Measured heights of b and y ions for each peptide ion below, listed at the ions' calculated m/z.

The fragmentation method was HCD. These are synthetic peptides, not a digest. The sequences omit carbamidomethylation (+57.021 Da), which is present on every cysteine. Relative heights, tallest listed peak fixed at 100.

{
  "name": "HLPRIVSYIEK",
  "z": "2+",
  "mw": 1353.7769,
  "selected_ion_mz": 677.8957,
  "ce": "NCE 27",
  "ions": {"147.113": [41, "y1"],"251.150": [100, "b2"],"276.155": [41, "y2"],"389.239": [7, "y3"],"483.780": [22, "b8++"],"540.322": [26, "b9++"],"552.824": [7, "y9++"],"604.843": [59, "b10++"],"609.366": [11, "y10++"],"639.335": [7, "y5"],"716.457": [15, "b6"],"803.489": [4, "b7"],"966.552": [22, "b8"],"1079.636": [52, "b9"],"1104.641": [100, "y9"],"1208.679": [48, "b10"],"1217.725": [7, "y10"]}
}

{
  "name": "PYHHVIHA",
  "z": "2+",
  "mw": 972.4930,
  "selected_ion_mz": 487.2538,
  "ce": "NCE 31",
  "ions": {"227.114": [100, "y2"],"261.123": [12, "b2"],"288.666": [7, "y5++"],"317.658": [13, "b5++"],"340.198": [28, "y3"],"357.196": [59, "y6++"],"398.182": [36, "b3"],"438.727": [29, "y7++"],"439.266": [14, "y4"],"442.730": [17, "b7++"],"535.241": [28, "b4"],"576.325": [66, "y5"],"634.310": [54, "b5"],"713.384": [51, "y6"],"747.394": [50, "b6"],"876.448": [15, "y7"]}
}

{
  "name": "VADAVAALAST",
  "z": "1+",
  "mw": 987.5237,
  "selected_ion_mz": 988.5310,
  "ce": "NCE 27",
  "ions": {"171.113": [3, "b2"],"207.098": [2, "y2"],"278.135": [2, "y3"],"286.140": [11, "b3"],"357.177": [46, "b4"],"391.219": [2, "y4"],"456.245": [28, "b5"],"462.256": [3, "y5"],"527.282": [50, "b6"],"533.293": [9, "y6"],"598.320": [100, "b7"],"632.361": [2, "y7"],"711.404": [80, "b8"],"782.441": [46, "b9"],"869.473": [7, "b10"]}
}

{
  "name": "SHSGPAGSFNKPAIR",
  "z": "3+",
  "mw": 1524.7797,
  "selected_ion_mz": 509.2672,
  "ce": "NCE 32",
  "ions": {"175.119": [11, "y1"],"225.098": [78, "b2"],"228.650": [7, "y4++"],"288.203": [2, "y2"],"292.698": [3, "y5++"],"312.130": [11, "b3"],"341.151": [2, "b8++"],"349.719": [3, "y6++"],"359.240": [5, "y3"],"369.152": [4, "b4"],"423.253": [3, "y7++"],"456.293": [100, "y4"],"466.769": [3, "y8++"],"495.280": [8, "y9++"],"530.799": [3, "y10++"],"537.242": [3, "b6"],"579.325": [29, "y11++"],"584.388": [14, "y5"],"594.263": [7, "b7"],"607.836": [33, "y12++"],"651.352": [69, "y13++"],"681.295": [10, "b8"],"698.431": [19, "y6"],"828.363": [4, "b9"],"845.499": [8, "y7"],"932.531": [6, "y8"],"942.406": [5, "b10"],"989.553": [11, "y9"],"1060.590": [5, "y10"]}
}

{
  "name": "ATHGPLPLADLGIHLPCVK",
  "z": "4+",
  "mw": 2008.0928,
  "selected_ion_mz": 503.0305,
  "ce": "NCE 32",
  "ions": {"147.113": [11, "y1"],"232.616": [3, "b5++"],"246.181": [5, "y2"],"289.158": [4, "b6++"],"310.151": [7, "b3"],"337.685": [52, "b7++"],"367.172": [12, "b4"],"377.207": [17, "y6++"],"394.227": [3, "b8++"],"406.212": [6, "y3"],"433.749": [3, "y7++"],"462.260": [15, "y8++"],"464.225": [13, "b5"],"478.271": [25, "y13+++"],"503.265": [100, "y4"],"518.802": [35, "y9++"],"567.324": [6, "y16+++"],"576.316": [19, "y10++"],"577.309": [70, "b6"],"611.834": [60, "y11++"],"616.349": [22, "y5"],"668.376": [26, "y12++"],"716.903": [18, "y13++"],"753.408": [29, "y6"],"787.446": [4, "b8"],"866.492": [5, "y7"],"923.513": [15, "y8"],"1036.597": [4, "y9"],"1151.624": [3, "y10"],"1222.661": [4, "y11"]}
}

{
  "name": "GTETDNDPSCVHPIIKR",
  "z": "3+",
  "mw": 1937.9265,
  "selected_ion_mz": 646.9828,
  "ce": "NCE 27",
  "ions": {"159.076": [11, "b2"],"175.119": [10, "y1"],"288.119": [4, "b3"],"313.721": [5, "y5++"],"389.167": [5, "b4"],"416.298": [3, "y3"],"511.800": [4, "y8++"],"555.316": [9, "y9++"],"603.842": [100, "y10++"],"626.435": [21, "y5"],"661.356": [23, "y11++"],"718.377": [29, "y12++"],"763.494": [9, "y6"],"775.891": [34, "y13++"],"826.415": [54, "y14++"],"882.915": [3, "b16++"],"890.936": [14, "y15++"]}
}

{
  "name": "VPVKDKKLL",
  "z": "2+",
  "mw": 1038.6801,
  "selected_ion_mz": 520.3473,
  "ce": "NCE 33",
  "ions": {"132.102": [3, "y1"],"197.128": [23, "b2"],"245.186": [11, "y2"],"296.197": [4, "b3"],"372.753": [3, "y6++"],"373.281": [5, "y3"],"398.258": [4, "b7++"],"422.287": [4, "y7++"],"424.292": [2, "b4"],"454.800": [13, "b8++"],"470.813": [100, "y8++"],"501.376": [6, "y4"],"539.319": [5, "b5"],"616.403": [6, "y5"],"667.414": [3, "b6"],"744.498": [21, "y6"],"795.509": [5, "b7"],"843.566": [13, "y7"],"940.619": [8, "y8"]}
}

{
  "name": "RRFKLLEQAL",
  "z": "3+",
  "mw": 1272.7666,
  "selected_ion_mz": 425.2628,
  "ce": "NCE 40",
  "ions": {"132.102": [100, "y1"],"157.108": [5, "b2++"],"203.139": [21, "y2"],"230.643": [4, "b3++"],"294.690": [24, "b4++"],"313.210": [5, "b2"],"351.232": [17, "b5++"],"407.774": [35, "b6++"],"460.278": [27, "b3"],"472.295": [98, "b7++"],"536.325": [59, "b8++"],"571.843": [6, "b9++"],"588.373": [6, "b4"],"701.457": [7, "b5"],"814.541": [2, "b6"],"943.584": [6, "b7"]}
}